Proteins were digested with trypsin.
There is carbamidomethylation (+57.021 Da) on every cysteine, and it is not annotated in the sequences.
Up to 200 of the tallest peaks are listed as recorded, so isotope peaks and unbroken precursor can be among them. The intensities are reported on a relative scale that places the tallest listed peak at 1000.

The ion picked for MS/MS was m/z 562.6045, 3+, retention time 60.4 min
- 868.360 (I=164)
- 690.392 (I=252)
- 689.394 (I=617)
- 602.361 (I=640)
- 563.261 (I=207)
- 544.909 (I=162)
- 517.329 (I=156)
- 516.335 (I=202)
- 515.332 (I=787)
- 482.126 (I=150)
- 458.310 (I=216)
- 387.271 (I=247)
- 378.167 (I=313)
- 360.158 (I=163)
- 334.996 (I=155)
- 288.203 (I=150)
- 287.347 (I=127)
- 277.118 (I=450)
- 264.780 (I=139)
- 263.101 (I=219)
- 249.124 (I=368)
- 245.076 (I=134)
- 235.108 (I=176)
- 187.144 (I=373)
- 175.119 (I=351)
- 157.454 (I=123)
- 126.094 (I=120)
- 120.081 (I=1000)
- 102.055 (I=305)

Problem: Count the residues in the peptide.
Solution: The peptide has 15 residues.

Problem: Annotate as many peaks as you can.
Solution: 102.06 [immonium E], 120.08 [immonium F], 175.12 [y1], 235.11 [internal-DF-CO], 245.08 [internal-DE], 249.12 [a2], 263.10 [internal-DF], 277.12 [b2], 288.20 [y2], 360.16 [b3-H2O], 378.17 [b3], 387.27 [y3], 458.31 [y4], 515.33 [y5], 516.34 [y5 M+1], 602.36 [y6], 689.39 [y7], 690.39 [y7 M+1]

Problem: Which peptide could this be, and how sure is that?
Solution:
1) FETIDFDESSGAVLR [very strong, 99%]

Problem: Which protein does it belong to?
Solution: Receptor-type tyrosine-protein phosphatase S (Ptprs, B0V2N1, Mus musculus), residues 78 to 92; the same sequence is also encoded elsewhere (other genes: 4).